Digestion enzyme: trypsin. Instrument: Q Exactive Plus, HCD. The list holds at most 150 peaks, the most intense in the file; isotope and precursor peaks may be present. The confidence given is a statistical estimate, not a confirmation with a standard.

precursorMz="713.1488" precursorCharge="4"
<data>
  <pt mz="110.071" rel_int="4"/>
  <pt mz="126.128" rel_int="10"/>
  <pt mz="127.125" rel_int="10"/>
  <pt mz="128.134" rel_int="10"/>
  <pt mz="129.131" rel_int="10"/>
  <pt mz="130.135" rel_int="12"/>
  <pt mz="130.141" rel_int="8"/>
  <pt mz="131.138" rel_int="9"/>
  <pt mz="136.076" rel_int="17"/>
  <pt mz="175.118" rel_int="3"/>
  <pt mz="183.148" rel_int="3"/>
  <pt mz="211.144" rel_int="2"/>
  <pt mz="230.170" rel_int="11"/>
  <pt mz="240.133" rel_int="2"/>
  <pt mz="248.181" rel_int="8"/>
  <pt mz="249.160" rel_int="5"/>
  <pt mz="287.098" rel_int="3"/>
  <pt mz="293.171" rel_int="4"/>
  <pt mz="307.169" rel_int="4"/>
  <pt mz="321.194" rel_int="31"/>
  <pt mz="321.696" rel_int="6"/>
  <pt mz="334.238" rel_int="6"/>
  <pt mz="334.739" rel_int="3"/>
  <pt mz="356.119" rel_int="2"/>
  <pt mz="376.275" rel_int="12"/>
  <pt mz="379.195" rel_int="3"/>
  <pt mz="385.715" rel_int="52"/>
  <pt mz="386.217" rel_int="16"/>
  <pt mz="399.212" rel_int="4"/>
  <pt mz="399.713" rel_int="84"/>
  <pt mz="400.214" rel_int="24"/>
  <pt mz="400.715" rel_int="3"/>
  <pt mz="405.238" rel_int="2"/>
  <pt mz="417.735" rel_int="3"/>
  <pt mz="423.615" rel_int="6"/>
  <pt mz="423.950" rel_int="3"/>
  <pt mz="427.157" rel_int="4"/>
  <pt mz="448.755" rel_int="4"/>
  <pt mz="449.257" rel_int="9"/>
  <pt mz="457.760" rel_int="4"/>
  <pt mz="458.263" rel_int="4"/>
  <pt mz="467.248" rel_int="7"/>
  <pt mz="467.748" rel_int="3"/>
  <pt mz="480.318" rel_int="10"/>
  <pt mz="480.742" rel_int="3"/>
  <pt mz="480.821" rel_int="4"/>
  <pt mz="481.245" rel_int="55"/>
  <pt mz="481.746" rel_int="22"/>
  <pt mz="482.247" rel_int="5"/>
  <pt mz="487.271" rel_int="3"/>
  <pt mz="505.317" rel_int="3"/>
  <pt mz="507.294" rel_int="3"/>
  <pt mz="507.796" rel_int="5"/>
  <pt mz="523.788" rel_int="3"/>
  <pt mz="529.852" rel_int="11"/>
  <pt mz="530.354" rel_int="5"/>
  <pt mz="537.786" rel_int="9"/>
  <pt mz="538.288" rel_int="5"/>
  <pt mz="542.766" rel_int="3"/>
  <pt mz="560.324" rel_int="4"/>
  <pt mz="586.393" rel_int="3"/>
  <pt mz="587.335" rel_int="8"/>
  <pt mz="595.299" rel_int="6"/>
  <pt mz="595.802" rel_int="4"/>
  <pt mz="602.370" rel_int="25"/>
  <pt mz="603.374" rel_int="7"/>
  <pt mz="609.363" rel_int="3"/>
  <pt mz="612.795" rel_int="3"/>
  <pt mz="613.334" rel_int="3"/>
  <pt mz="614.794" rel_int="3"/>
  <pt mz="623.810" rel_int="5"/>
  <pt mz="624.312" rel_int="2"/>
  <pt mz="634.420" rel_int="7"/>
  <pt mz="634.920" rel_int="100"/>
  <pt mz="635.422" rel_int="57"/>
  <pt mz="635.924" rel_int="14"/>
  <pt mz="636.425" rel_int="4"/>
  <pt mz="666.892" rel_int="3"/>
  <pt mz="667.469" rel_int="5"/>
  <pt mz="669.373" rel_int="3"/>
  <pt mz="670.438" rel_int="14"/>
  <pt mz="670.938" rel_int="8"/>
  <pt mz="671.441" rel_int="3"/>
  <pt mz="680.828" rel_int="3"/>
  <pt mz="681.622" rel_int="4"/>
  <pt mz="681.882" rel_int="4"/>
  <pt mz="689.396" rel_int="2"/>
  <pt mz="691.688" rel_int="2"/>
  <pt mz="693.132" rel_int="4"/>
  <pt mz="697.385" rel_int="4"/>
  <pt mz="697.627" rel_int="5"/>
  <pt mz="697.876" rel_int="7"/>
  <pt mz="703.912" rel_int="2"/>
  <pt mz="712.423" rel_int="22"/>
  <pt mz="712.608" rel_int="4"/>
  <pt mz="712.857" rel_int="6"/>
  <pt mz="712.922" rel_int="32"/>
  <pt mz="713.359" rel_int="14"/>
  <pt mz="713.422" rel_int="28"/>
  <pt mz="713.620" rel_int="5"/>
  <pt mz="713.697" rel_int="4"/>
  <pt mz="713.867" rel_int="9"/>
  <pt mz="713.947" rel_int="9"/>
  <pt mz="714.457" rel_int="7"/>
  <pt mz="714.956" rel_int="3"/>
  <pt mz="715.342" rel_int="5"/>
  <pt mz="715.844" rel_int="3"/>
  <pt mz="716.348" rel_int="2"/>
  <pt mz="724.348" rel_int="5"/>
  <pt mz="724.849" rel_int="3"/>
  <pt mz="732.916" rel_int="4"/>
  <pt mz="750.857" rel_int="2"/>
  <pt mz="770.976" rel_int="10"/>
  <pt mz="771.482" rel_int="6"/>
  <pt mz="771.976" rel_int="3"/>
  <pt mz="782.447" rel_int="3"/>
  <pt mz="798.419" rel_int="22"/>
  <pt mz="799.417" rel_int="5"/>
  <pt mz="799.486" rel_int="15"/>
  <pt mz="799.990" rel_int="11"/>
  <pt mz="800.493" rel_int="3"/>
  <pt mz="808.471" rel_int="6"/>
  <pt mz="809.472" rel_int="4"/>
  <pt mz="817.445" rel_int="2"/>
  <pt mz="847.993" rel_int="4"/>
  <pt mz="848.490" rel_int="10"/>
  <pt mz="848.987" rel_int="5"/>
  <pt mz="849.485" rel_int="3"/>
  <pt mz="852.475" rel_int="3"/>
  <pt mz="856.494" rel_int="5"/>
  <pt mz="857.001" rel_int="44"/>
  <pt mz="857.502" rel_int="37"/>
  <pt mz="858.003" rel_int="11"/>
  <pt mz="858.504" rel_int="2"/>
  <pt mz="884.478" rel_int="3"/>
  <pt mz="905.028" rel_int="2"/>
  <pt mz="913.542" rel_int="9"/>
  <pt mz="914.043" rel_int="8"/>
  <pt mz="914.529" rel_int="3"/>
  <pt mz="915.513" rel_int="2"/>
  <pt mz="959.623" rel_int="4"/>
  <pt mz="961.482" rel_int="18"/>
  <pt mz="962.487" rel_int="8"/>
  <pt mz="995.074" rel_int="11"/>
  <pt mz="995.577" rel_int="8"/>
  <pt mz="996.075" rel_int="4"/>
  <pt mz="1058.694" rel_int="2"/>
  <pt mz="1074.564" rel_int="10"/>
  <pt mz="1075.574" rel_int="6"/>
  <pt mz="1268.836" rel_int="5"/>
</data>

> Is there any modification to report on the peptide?
Yes. What should be reported: a TMT 6/10/11-plex tag on the N-terminus, oxidation on M3, a TMT 6/10/11-plex tag on K16 and a TMT 6/10/11-plex tag on K19.

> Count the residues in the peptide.
Length: 19 residues.

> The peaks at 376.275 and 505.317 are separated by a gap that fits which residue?
The gap equals 129.042 and corresponds to glutamate (E), which has a residue mass of 129.043.

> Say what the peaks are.
126.128 is reporter ion, 127.125 is reporter ion, 128.134 is reporter ion, 129.131 is reporter ion, 130.135 is reporter ion, 130.141 is reporter ion, 131.138 is reporter ion, 136.076 is Imm-Y, 230.170 is intact tag, 376.275 is y1, 423.615 is y7+++, 423.950 is y7+++ M+1, 480.318 is y4++, 480.821 is y4++ M+1, 487.271 is b2, 505.317 is y2, 529.852 is y5++, 530.354 is y5++ M+1, 586.393 is y6++, 602.370 is y3, 603.374 is y3 M+1, 634.920 is y7++, 635.422 is y7++ M+1, 635.924 is y7++ M+2, 636.425 is y7++ M+3, 667.469 is internal-PIVK[+229.1629], 669.373 is b4-CH4SO, 670.438 is y8++, 670.938 is y8++ M+1, 671.441 is y8++ M+2, 770.976 is y10++, 771.482 is y10++ M+1, 798.419 is b5-CH4SO, 799.417 is b5-CH4SO M+1, 799.486 is y11++, 799.990 is y11++ M+1, 800.493 is y11++ M+2, 847.993 is y12-NH3++, 959.623 is y4, 961.482 is b6-CH4SO, 962.487 is b6-CH4SO M+1, 1058.694 is y5, 1074.564 is b7-CH4SO, 1075.574 is b7-CH4SO M+1, 1268.836 is y7

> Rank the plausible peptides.
[+229.1629]-EQM[+15.9949]VEYLNGNSAPIVK[+229.1629]PEK[+229.1629] - very strong, 99%